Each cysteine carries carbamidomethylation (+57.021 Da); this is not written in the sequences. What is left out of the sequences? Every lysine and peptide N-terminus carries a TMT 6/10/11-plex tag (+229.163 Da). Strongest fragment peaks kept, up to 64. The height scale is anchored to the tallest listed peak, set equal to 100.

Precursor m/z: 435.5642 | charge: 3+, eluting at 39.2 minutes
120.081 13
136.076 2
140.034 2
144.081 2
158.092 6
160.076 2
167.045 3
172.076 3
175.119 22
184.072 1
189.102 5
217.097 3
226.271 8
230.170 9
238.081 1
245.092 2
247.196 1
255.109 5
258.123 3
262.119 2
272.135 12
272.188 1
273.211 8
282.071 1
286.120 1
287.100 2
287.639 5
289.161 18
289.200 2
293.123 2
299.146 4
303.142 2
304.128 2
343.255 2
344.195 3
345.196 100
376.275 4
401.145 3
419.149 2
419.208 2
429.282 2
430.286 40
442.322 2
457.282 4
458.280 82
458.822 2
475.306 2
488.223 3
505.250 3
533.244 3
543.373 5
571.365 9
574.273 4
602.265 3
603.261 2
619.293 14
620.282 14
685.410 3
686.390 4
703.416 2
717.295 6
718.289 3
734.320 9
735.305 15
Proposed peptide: DLIDNS(-18.01)FNR
Est. probability: 90%
Could also be: -
Modified residues: dehydration on S6 | Monoisotopic mass: 1303.6724 Da | Mass error: -1.2 ppm | Matched intensity: 73% | From protein: pre-rRNA 2'-O-ribose RNA methyltransferase FTSJ3 (FTSJ3, Q8IY81) | Protein positions: 683-691 | Taxon: Homo sapiens | Neutral mass: 1303.671 Da
Peak identities:
y1: 175.119
y2: 289.161
y4: 505.250
y5: 619.293
y6: 734.320
b1: 345.196
b2: 458.280
b3: 571.365
b4: 686.390
y1-NH3: 158.092
y2-NH3: 272.135
y4-NH3: 488.223
y5-NH3: 602.265
y6-NH3: 717.295
a2: 430.286
a3: 543.373
int. NS(-18.01): 184.072
int. S(-18.01)F-CO: 189.102
int. S(-18.01)F: 217.097
int. FN: 262.119
immonium F: 120.081
whole tag: 230.170

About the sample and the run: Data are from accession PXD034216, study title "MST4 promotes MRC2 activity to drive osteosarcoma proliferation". Sample from Homo sapiens. Enzymatic digestion was performed using trypsin. MS2 spectra: HCD, acquired on Orbitrap Fusion.